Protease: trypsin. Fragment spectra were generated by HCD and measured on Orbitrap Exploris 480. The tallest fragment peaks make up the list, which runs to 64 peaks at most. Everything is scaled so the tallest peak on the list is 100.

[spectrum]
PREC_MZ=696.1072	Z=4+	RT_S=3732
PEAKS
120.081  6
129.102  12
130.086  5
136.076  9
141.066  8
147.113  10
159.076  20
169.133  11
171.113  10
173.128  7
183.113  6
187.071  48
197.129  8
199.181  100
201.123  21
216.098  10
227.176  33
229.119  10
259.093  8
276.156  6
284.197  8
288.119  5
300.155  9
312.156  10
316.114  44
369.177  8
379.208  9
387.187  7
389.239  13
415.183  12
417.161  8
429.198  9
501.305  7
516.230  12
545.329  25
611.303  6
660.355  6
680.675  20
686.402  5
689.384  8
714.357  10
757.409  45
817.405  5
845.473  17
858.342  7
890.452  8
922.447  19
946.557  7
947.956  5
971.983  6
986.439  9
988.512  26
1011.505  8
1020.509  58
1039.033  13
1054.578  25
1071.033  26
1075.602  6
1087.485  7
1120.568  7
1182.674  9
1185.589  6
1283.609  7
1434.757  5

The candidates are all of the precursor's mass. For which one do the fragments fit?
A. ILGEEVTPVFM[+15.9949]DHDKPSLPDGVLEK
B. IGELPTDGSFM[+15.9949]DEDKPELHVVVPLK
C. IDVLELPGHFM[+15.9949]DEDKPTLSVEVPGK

Best fit: A

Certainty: confident
Peak identities:
199.181	a2
1020.509	y18^2
187.071	GE internal
757.409	y7
316.114	GEE internal
227.176	b2
1071.033	y19^2
988.512	y18-CH4SO^2
1054.578	y10
545.329	y5
201.123	VT internal
159.076	GE-CO internal
680.675	y18^3
922.447	y16^2
389.239	y3
1039.033	y19-CH4SO^2
415.183	GEEV internal
129.102	y1-H2O
169.133	PV-CO internal
171.113	LG internal
714.357	y19^3
147.113	y1
229.119	EV internal
1182.674	y11
429.198	LGEE internal
379.208	y7^2
300.155	LGE internal
259.093	EE internal
197.129	PV internal
284.197	b3
890.452	y16-CH4SO^2
369.177	PDGV internal
1011.505	y18-H2O^2
173.128	VT-CO internal
1120.568	y20^2
276.156	y2
120.081	immonium F
611.303	PDGVLE internal
183.113	VT-H2O internal
971.983	y17^2
660.355	y6
947.956	b17-NH3^2
130.086	y1-NH3
1434.757	y13